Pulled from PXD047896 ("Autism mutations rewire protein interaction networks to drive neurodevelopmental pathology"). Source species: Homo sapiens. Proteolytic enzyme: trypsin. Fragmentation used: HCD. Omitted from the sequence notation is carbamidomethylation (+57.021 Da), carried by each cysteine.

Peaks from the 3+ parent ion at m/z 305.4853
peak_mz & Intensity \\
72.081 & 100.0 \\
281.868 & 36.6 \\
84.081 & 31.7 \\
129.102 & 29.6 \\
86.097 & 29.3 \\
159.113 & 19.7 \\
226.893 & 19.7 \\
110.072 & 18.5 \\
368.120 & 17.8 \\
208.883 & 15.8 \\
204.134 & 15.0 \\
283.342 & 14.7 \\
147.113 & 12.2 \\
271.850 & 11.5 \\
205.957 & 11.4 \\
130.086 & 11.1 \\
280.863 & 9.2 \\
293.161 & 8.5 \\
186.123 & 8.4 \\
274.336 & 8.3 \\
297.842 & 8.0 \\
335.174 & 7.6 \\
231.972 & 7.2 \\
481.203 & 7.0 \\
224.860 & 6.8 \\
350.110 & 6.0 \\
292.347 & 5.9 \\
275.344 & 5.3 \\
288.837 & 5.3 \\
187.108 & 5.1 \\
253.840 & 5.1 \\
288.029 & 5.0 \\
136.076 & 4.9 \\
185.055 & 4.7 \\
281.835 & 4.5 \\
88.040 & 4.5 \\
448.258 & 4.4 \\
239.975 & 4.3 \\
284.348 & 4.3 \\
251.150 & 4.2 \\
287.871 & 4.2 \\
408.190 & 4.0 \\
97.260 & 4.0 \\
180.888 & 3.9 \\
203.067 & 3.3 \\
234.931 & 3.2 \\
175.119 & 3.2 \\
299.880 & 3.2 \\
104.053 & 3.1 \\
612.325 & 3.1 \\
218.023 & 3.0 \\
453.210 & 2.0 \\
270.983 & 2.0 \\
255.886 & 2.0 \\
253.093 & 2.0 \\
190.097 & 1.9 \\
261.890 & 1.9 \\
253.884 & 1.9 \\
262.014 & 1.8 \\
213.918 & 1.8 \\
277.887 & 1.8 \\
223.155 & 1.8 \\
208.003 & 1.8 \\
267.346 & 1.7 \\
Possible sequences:
1. VDDHLMGK | high, 99%
Molecular formula: C38H63N11O13S
Calculated mass: 913.4328 Da
Matched intensity: 53%
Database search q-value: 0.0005
Protein: Luc7-like protein 3 (LUC7L3, O95232)
Measured neutral mass: 913.434 Da
Labelled peaks: {"72.08": "Imm-V", "84.08": "Imm-K-NH3", "86.10": "Imm-L/I", "88.04": "Imm-D", "104.05": "Imm-M", "110.07": "Imm-H", "129.10": "y1-H2O", "130.09": "y1-NH3", "147.11": "y1", "186.12": "y2-H2O", "187.11": "a2", "204.13": "y2", "293.16": "y5(2+)", "335.17": "y3", "368.12": "internal DDH", "408.19": "y7(2+)", "448.26": "y4", "481.20": "internal DDHL"}